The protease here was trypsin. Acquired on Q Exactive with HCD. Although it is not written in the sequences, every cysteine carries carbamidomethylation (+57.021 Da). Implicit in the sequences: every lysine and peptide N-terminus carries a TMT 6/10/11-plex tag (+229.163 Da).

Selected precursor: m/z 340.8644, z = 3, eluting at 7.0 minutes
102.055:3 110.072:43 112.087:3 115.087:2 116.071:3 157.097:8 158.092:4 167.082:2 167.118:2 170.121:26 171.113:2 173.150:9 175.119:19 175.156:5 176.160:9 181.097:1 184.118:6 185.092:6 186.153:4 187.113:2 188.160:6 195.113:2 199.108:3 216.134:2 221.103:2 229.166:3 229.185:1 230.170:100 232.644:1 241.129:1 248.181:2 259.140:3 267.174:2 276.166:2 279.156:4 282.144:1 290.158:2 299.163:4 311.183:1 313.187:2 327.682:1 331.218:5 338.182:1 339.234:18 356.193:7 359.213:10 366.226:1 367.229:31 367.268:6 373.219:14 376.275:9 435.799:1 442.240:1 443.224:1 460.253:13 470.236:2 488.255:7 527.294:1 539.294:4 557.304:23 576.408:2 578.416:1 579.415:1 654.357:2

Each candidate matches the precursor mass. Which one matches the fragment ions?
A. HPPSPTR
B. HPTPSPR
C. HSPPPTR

Choice A (HPPSPTR).

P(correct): 99%
Marked peaks: 230.170 is intact tag | 110.072 is Imm-H | 367.229 is b1 | 557.304 is y5 | 175.119 is y1 | 339.234 is a1 | 373.219 is y3 | 460.253 is y4 | 157.097 is internal-PS-CO | 356.193 is y3-NH3 | 184.118 is b1^2 | 185.092 is internal-PS | 539.294 is y5-H2O | 158.092 is y1-NH3 | 279.156 is y5^2 | 199.108 is internal-PT | 259.140 is y2-NH3 | 112.087 is Imm-R-NH3 | 167.118 is internal-PP-CO | 171.113 is internal-PT-CO | 276.166 is y2 | 195.113 is internal-PP | 167.082 is internal-PS-H2O | 654.357 is y6 | 187.113 is y3^2 | 443.224 is y4-NH3 | 232.644 is b2^2 | 282.144 is internal-PPS | 442.240 is y4-H2O | 327.682 is y6^2 | 181.097 is internal-PT-H2O